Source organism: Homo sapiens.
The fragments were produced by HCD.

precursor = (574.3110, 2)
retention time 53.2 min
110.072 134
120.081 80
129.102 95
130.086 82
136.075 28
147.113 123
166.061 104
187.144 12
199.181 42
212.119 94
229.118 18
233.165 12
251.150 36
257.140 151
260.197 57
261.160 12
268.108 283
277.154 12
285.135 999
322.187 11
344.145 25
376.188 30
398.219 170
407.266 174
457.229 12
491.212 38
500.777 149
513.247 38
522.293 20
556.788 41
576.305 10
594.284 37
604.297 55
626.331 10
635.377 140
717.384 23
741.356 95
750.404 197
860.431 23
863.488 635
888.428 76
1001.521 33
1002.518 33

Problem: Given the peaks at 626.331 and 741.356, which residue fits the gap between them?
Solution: Gap: 115.025 | Match: aspartate (D) | Residue mass: 115.027

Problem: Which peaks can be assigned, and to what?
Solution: 147.113 (y(1)+ +K) | 260.197 (y(2)+ +L) | 407.266 (y(3)+ +F) | 522.293 (y(4)+ +D) | 635.377 (y(5)+ +L) | 750.404 (y(6)+ +D) | 863.488 (y(7)+ +L) | 500.777 (y(8)++ +H) | 285.135 (b(2)+ +FH) | 398.219 (b(3)+ +L) | 513.247 (b(4)+ +D) | 626.331 (b(5)+ +L) | 741.356 (b(6)+ +D) | 888.428 (b(7)+ +F) | 129.102 (y(1)-H2O+) | 130.086 (y(1)-NH3+) | 257.140 (a(2)+) | 860.431 (a(7)+) | 229.118 (internal LD) | 233.165 (internal FL-CO) | 251.150 (internal HL) | 261.160 (internal FL) | 344.145 (internal DLD) | 376.188 (internal LDF) | 457.229 (internal LDLD) | 491.212 (internal DLDF) | 110.072 (immonium H) | 120.081 (immonium F)

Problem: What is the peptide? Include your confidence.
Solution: FHLDLDFLK (confident)